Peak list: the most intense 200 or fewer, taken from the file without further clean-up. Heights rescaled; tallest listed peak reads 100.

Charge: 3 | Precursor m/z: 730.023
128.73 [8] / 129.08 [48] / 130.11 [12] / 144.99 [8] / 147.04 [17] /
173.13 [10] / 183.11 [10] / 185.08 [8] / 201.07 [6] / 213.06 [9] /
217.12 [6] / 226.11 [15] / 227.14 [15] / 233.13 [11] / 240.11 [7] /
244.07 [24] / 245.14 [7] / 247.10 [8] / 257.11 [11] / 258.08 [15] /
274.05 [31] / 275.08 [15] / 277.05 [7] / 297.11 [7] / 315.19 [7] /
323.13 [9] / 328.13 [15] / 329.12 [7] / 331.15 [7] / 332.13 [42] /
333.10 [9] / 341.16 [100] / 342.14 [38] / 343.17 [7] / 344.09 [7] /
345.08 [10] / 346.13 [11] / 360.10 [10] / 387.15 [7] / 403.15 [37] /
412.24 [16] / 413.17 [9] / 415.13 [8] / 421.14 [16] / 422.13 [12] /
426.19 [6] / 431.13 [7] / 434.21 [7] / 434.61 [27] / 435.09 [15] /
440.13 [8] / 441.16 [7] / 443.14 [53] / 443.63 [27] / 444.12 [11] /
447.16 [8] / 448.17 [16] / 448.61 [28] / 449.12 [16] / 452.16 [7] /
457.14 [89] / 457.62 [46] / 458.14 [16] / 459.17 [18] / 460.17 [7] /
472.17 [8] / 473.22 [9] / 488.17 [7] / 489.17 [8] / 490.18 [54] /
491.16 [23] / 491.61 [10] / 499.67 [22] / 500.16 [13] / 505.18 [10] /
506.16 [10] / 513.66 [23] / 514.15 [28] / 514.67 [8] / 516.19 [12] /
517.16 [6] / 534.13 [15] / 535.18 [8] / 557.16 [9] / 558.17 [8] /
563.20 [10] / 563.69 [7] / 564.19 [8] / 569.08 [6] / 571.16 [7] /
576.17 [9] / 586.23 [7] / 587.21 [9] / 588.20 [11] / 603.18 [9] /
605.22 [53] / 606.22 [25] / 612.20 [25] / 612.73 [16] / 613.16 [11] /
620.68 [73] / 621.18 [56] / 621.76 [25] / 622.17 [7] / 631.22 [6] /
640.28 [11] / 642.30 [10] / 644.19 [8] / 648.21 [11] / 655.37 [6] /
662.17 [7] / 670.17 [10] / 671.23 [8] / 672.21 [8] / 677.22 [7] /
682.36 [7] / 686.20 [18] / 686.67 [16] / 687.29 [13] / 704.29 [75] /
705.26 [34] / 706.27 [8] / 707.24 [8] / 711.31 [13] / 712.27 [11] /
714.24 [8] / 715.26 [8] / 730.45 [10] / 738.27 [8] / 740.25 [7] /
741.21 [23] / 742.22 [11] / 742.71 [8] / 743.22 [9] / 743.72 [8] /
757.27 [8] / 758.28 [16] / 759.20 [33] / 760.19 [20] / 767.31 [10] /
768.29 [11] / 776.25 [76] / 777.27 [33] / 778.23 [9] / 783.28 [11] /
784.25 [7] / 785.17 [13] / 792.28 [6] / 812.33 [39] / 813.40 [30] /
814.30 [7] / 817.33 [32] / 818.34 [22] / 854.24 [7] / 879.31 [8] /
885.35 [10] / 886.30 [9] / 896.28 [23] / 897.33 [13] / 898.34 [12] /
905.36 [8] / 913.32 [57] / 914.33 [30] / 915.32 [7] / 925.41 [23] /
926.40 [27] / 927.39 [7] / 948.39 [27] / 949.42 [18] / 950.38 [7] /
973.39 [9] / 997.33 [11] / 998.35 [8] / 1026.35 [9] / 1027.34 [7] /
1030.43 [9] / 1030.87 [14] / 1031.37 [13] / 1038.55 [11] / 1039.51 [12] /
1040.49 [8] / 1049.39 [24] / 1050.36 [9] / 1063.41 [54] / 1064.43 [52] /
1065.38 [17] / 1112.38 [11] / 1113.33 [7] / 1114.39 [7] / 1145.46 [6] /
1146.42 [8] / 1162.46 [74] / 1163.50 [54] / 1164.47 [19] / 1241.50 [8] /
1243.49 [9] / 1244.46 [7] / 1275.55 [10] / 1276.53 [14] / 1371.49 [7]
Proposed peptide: KDTETSNHLVDMIVDSAGQK (prob. 0.99)
PTMs: none | Elemental formula: C90H150N26O35S | Protein: 6-phosphogluconate dehydrogenase, decarboxylating (Tery_1834, Q114I4) | Protein positions: 243-262 | Taxon: Trichodesmium erythraeum | Measured neutral mass: 2187.047 Da | Order taken from the database: E4-S6
Annotated peaks: 147.04 (y1 +K); 275.08 (y2 +Q); 332.13 (y3 +G); 403.15 (y4 +A); 490.18 (y5 +S); 605.22 (y6 +D); 704.29 (y7 +V); 817.33 (y8 +I); 948.39 (y9 +M); 1063.41 (y10 +D); 1162.46 (y11 +V); 1275.55 (y12 +L); 1030.43 (y19 2+); 244.07 (b2 +KD); 345.08 (b3 +T); 173.13 (b3 2+); 662.17 (b6 +ETS); 776.25 (b7 +N); 913.32 (b8 +H); 1026.35 (b9 +L); 513.66 (b9 2+); 563.20 (b10 2+ +V); 620.68 (b11 2+ +D); 1371.49 (b12 +M); 742.71 (b13 2+ +I); 792.28 (b14 2+ +V); 129.08 (y1-H2O); 257.11 (y2-H2O); 258.08 (y2-NH3); 472.17 (y5-H2O); 587.21 (y6-H2O); 588.20 (y6-NH3); 1145.46 (y11-NH3); 557.16 (b5-H2O); 644.19 (b6-H2O); 758.28 (b7-H2O); 759.20 (b7-NH3); 896.28 (b8-NH3); 457.14 (b8 2+ or b4-NH3); 686.20 (b12 2+ or y7-H2O); 491.16 (y5 iso1); 606.22 (y6 iso1); 705.26 (y7 iso1); 760.19 (b7-NH3 iso1); 777.27 (b7 iso1); 818.34 (y8 iso1); 897.33 (b8-NH3 iso1); 914.33 (b8 iso1); 949.42 (y9 iso1); 1027.34 (b9 iso1); 1163.50 (y11 iso1)

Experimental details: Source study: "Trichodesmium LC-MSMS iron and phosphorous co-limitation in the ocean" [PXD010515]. Derived from Trichodesmium erythraeum IMS101. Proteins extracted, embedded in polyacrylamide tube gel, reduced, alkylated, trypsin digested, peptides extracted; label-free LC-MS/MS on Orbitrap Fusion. Recorded for this sample: strain: IMS101. Protein cleavage by trypsin. Instrument: Orbitrap Fusion. Low-resolution MS/MS; allow 0.5 m/z on fragment masses.